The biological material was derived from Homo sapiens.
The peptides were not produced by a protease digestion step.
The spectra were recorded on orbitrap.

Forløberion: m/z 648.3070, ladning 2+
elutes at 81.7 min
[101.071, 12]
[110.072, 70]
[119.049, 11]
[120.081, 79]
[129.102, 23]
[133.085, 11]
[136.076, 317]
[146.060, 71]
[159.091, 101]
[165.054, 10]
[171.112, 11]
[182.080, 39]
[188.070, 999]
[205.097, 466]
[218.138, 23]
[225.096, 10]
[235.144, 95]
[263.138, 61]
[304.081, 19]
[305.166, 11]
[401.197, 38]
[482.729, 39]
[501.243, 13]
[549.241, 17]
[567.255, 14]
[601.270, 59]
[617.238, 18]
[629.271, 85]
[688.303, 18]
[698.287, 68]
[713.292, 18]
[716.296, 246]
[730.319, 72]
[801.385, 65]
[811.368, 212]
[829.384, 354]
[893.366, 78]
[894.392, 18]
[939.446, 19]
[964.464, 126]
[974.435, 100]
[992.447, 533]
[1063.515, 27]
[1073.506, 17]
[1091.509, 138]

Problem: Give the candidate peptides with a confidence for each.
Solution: VYNDHSIYVW
Reliability: secure

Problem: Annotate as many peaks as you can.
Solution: 992.447 b8+ | 205.097 y1+ | 829.384 b7+ | 136.076 imm. Y | 716.296 b6+ | 811.368 b7-H2O+ | 1091.509 b9+ | 159.091 imm. W | 974.435 b8-H2O+ | 235.144 a2+ | 629.271 b5+ | 110.072 imm. H | 698.287 b6-H2O+ | 801.385 a7+ | 263.138 b2+ | 601.270 a5+ | 1063.515 a9+ | 688.303 a6+ | 1073.506 b9-H2O+ | 501.243 HSIY internal | 225.096 HS internal

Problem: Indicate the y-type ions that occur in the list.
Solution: y1.

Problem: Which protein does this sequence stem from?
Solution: Mitogen-activated protein kinase-binding protein 1 (MAPKBP1, O60336), residues 362 to 371.

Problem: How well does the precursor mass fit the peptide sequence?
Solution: Using the theoretical m/z of 648.3064, one obtains an error of +0.9 ppm.